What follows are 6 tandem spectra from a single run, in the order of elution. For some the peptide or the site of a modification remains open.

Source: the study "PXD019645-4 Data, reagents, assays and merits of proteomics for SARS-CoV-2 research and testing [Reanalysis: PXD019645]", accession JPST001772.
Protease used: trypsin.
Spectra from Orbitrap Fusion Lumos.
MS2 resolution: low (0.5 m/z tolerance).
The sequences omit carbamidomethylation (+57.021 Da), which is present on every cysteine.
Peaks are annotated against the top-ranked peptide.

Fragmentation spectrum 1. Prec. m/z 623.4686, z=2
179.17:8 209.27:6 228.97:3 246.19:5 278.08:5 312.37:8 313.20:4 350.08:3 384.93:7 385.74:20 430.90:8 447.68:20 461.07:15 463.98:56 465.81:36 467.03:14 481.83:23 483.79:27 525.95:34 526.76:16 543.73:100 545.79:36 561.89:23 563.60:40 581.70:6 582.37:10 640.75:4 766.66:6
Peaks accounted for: no assignments
Interpretation: no reliable match
Measured neutral mass: 1244.923 Da

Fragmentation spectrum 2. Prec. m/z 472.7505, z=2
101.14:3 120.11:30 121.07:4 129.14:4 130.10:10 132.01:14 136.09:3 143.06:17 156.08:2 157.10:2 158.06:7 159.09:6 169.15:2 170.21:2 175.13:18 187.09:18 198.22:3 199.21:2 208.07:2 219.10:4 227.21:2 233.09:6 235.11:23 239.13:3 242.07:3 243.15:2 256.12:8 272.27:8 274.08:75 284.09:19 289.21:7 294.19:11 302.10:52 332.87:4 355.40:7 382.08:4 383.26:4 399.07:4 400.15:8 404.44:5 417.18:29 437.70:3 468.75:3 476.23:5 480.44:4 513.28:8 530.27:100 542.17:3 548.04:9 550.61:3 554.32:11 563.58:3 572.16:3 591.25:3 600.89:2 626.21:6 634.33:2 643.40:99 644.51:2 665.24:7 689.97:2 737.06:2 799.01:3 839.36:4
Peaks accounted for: 175.13 y1 +R, 289.21 y2 +N, 417.18 y3 +Q, 530.27 y4 +L, 643.40 y5 +I, 302.10 b2 +DW, 157.10 y1-H2O, 158.06 y1-NH3, 400.15 y3-NH3, 513.28 y4-NH3, 284.09 b2-H2O, 274.08 a2, 644.51 y5 isotope
Interpretation: DWILQNR, 55%; or DWLLQNR, 35%
Measured neutral mass: 943.486 Da

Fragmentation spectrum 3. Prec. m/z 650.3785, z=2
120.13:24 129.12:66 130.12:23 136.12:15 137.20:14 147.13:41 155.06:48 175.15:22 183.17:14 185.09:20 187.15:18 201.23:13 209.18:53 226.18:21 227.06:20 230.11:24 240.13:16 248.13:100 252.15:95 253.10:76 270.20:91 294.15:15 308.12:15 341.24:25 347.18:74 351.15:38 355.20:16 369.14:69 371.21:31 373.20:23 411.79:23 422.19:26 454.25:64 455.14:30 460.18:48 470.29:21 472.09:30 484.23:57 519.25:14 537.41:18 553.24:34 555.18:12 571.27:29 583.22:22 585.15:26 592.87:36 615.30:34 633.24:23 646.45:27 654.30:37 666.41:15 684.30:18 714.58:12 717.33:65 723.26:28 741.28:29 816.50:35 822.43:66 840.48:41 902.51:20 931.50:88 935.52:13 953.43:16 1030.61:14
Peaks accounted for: no assignments
Interpretation: no peptide assigned
Measured neutral mass: 1298.742 Da

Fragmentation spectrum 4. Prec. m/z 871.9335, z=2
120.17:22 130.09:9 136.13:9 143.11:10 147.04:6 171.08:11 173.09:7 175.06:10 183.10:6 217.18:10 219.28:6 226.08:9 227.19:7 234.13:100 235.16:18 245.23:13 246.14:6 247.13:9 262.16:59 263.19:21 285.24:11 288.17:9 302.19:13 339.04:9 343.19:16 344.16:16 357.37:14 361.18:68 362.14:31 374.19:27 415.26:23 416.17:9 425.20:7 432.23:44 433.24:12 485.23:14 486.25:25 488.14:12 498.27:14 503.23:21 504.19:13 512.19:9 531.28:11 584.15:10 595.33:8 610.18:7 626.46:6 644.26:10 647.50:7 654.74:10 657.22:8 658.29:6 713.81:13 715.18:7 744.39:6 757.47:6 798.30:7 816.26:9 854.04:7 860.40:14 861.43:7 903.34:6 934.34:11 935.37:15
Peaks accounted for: 147.04 y1 +K, 374.19 y3 +NL, 503.23 y4 +E, 934.34 y9, 262.16 b2 +NF, 361.18 b3 +V, 432.23 b4 +A, 531.28 b5 +V, 130.09 y1-NH3, 485.23 y4-H2O, 486.25 y4-NH3, 860.40 y8-NH3, 343.19 b3-H2O, 415.26 b4-NH3, 935.37 b9-H2O, 234.13 a2, 120.17 imm(F), 136.13 imm(Y), 416.17 b4-NH3 isotope, 433.24 b4 isotope, 861.43 y8-NH3 isotope
Interpretation: NFVAVYDGSSSIENLK, 99%
Mods: none | Backbone bonds with an ion: 8 of 15 | Measured neutral mass: 1741.852 Da

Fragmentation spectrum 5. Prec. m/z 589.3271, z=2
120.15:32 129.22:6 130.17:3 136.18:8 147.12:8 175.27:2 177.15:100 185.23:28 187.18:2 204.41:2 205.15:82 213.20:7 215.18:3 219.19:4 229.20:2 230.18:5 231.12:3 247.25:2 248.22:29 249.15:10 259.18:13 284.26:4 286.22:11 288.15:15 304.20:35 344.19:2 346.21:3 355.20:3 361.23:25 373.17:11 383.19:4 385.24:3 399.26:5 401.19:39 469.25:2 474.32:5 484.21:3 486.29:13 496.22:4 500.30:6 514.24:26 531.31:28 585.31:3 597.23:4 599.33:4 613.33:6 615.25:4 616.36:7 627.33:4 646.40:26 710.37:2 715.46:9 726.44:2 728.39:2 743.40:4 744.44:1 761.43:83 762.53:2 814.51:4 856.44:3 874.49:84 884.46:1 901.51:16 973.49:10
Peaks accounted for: no assignments
Interpretation: none found
Measured neutral mass: 1176.640 Da

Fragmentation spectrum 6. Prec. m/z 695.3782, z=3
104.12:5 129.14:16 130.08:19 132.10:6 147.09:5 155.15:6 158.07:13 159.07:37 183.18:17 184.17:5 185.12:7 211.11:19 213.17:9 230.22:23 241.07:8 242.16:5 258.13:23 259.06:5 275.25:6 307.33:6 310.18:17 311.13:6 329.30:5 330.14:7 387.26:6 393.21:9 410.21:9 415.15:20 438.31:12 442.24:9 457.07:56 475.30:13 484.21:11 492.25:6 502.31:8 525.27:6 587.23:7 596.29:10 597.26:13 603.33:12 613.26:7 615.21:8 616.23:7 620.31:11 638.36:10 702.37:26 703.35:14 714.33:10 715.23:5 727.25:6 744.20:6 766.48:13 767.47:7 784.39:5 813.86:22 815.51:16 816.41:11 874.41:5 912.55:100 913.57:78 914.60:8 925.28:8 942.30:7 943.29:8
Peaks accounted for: 147.09 y1 +K, 275.25 y2 +K, 475.30 y4 +SL, 603.33 y5 +Q, 702.37 y6 +V, 815.51 y7 +L, 912.55 y8 +P, 457.07 y8^2, 813.86 y15^2, 258.13 b2 +WA, 613.26 b6, 744.20 b7 +M, 130.08 y1-NH3, 596.29 b6-NH3, 727.25 b7-NH3, 942.30 b9-H2O, 943.29 b9-NH3, 230.22 b4^2 or a2, 104.12 imm(M), 159.07 imm(W), 703.35 y6 isotope
Interpretation: WASNPGMESLVPLVQSLKK, 99%
Mods: none | Backbone bonds with an ion: 11 of 18 | Measured neutral mass: 2083.113 Da